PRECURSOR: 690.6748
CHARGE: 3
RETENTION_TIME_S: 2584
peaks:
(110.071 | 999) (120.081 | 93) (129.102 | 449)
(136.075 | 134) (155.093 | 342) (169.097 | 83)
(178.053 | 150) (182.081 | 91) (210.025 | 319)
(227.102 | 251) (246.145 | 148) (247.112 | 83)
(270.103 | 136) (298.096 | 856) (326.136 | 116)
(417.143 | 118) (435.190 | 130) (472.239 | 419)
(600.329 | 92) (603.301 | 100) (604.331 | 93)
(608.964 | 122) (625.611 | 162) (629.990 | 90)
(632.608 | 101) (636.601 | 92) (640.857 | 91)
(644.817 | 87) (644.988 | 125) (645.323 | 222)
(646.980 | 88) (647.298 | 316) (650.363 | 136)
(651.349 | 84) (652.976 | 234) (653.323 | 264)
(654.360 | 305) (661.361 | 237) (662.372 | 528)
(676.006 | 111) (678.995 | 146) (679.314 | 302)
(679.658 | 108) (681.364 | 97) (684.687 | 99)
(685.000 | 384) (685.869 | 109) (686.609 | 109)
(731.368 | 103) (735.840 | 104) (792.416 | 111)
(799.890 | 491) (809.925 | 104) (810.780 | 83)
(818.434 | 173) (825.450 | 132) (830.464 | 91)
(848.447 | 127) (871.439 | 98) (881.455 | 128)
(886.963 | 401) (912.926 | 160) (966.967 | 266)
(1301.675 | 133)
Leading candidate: HC(+57.02)HQMGVVHRDLKPENL
How sure: 90%
Mods: carbamidomethylation on C2
Molecular formula: C87H140N30O25S2
Calculated mass: 2069.0047 Da
Mass error: -1.0 ppm
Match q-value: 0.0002
Observed mass: 2069.003 Da
Order not shown by the fragments: Q4-L12, P14-E15, N16-L17
Interpreted peaks: 246.145 (y2+); 472.239 (y4+); 600.329 (y5+); 818.434 (y14++); 886.963 (y15++); 966.967 (y16++); 644.988 (y16+++); 298.096 (b2+); 735.840 (b12++); 799.890 (b13++); 912.926 (b15++); 809.925 (y14-NH3++); 417.143 (b3-H2O+); 270.103 (a2+); 685.000 (precursor-NH3+++); 227.102 (internal PE); 110.071 (imm H); 645.323 (y16+++ isotope)

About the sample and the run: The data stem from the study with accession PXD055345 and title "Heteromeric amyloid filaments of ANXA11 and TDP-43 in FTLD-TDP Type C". The sample comes from Homo sapiens. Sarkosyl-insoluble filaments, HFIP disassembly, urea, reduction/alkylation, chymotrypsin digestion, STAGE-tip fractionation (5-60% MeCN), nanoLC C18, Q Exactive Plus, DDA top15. Conditions of this sample: material: prefrontal cortex, sarkosyl-insoluble filament extract; clinical group: FTLD-TDP type C; extract: sarkosyl-insoluble, chymotrypsin digest; fraction: 4. Protease used: chymotrypsin. Measured on Q Exactive Plus (HCD).